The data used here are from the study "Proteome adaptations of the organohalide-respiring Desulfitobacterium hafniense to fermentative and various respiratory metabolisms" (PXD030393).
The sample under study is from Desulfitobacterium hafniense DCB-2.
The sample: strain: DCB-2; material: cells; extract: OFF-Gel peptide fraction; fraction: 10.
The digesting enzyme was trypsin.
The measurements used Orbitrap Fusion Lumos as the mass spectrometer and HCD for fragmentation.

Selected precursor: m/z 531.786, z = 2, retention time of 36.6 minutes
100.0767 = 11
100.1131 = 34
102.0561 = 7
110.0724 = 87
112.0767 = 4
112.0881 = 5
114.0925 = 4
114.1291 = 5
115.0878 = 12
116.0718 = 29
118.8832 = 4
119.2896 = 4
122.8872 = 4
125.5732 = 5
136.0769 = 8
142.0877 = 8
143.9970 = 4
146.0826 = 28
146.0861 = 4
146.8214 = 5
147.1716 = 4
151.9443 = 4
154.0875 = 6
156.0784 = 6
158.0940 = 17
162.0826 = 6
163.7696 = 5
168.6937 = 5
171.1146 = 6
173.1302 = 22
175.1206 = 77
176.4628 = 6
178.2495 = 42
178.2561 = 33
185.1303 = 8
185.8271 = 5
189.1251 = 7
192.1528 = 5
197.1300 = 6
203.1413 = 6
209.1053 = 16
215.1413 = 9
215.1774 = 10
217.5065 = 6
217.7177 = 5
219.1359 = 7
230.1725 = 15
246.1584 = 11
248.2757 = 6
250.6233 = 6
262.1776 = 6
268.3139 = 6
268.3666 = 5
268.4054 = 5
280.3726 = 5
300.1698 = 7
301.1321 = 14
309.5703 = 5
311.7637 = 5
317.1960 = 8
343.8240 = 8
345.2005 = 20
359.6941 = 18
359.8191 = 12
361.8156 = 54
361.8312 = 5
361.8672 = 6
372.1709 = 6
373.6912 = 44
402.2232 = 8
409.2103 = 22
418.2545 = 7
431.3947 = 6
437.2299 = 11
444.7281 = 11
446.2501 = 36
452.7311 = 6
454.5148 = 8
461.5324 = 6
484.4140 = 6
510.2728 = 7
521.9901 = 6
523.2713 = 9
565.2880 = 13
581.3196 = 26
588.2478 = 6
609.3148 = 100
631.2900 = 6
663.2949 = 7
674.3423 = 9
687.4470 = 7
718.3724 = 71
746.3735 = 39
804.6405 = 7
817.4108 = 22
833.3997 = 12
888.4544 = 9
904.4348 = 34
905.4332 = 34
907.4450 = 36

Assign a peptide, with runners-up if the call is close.
[TMT6plex]-DTYHAAR
How sure: 95%

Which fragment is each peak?
- imm H, 110.0724
- imm R-NH3, 112.0881
- imm Y, 136.0769
- y_1-NH3, 158.0940
- y_1, 175.1206
- int. HA, 209.1053
- cleaved tag, 230.1725
- y_2, 246.1584
- y_3-NH3, 300.1698
- int. YH, 301.1321
- y_3, 317.1960
- b_1, 345.2005
- int. YHA, 372.1709
- b_4++, 373.6912
- b_5++, 409.2103
- a_2, 418.2545
- y_4-NH3, 437.2299
- b_6++, 444.7281
- b_2, 446.2501
- p-NH3++, 523.2713
- a_3, 581.3196
- b_3, 609.3148
- y_6, 718.3724
- b_4, 746.3735
- b_5, 817.4108
- b_6, 888.4544

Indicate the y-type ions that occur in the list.
y1, y2, y3 and y6.

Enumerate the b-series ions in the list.
b1, b2, b3, b4, b5 and b6.